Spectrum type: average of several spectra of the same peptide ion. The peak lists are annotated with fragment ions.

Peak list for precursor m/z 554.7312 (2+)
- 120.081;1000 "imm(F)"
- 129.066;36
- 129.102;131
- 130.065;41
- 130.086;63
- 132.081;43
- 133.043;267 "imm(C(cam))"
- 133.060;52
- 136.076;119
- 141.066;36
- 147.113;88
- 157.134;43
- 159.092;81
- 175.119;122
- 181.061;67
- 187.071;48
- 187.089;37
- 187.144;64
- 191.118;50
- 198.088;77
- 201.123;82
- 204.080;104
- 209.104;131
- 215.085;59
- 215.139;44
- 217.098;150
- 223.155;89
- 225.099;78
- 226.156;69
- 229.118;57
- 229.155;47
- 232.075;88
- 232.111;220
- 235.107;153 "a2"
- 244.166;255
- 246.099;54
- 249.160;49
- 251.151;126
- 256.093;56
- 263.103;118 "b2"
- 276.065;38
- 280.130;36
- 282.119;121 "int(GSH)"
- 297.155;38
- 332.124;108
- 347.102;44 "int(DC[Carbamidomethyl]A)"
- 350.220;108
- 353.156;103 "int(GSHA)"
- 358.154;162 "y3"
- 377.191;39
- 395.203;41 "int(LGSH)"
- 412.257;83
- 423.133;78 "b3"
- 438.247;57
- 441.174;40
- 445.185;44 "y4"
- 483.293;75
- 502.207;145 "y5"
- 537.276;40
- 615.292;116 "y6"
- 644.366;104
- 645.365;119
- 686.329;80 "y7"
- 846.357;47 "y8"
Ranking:
  FDC[Carbamidomethyl]ALGSHAM: 99%
Modifications: carbamidomethylation on C3 | Elemental formula: C46H69N13O15S2 | Share of listed intensity explained: 40% | Cleavages seen: 6 of 9 | Protein's organism: Escherichia coli

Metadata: The origin of the sample is Escherichia coli. The experiment used HCD for fragmentation.